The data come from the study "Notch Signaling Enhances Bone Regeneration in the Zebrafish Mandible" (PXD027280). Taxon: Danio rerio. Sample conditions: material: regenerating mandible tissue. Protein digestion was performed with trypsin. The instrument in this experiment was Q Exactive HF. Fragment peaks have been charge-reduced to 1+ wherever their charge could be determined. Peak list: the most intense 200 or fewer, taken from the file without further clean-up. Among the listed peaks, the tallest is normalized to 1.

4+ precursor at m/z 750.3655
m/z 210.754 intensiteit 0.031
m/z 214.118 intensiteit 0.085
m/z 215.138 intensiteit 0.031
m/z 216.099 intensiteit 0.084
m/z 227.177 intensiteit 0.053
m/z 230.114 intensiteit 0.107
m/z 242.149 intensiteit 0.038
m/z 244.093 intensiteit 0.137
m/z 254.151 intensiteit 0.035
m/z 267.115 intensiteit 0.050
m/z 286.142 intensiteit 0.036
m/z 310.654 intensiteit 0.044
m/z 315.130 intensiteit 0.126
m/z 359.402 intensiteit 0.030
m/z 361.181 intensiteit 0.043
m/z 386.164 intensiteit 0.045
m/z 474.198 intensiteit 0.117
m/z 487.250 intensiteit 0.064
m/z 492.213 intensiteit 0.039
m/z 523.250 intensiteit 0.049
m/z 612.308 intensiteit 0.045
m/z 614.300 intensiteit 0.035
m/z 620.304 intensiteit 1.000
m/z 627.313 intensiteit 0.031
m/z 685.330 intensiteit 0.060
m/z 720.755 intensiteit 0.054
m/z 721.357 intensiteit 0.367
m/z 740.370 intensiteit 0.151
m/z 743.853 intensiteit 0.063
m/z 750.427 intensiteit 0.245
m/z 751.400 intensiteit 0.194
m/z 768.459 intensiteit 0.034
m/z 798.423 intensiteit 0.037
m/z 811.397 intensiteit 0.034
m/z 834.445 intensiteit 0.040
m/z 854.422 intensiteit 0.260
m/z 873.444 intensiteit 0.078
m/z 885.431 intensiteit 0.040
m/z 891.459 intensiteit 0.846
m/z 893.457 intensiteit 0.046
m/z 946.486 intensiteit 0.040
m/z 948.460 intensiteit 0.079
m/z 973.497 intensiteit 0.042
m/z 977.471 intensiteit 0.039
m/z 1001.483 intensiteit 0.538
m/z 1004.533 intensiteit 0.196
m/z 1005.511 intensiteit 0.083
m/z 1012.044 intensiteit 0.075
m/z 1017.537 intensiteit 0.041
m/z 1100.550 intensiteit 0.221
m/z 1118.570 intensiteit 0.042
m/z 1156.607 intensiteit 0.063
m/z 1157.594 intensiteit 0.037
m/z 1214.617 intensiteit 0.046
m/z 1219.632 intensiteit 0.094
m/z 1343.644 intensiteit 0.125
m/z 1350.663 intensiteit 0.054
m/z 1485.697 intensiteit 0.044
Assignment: GVFHGIENFVNEAAYMSQLGLTPGFGDK (prob. 99%)
Mods: none
Calculated monoisotopic mass: 2997.4331 Da
Precursor error: -0.1 ppm
Share of listed intensity explained: 72%
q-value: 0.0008
Source protein: Glutamate dehydrogenase 1, mitochondrial (glud1a, Q6NZ29)
Location: 261-288
Organism: Danio rerio
Precursor neutral mass: 2997.433 Da
What each peak is:
mz,ion
523.250,y5
620.304,y6 +P
310.654,y6(2+)
721.357,y7 +T
361.181,y7(2+)
834.445,y8 +L
891.459,y9 +G
1004.533,y10 +L
1219.632,y12 +SQ
1350.663,y13 +M
740.370,b7
854.422,b8 +N
1001.483,b9 +F
1100.550,b10 +V
1214.617,b11 +N
1343.644,b12 +E
1485.697,b14 +AA
873.444,y9-H2O
214.118,int. VN
215.138,int. LT
216.099,int. SQ
242.149,int. QL
244.093,int. EN
315.130,int. NEA
386.164,int. NEAA
474.198,int. PGFGD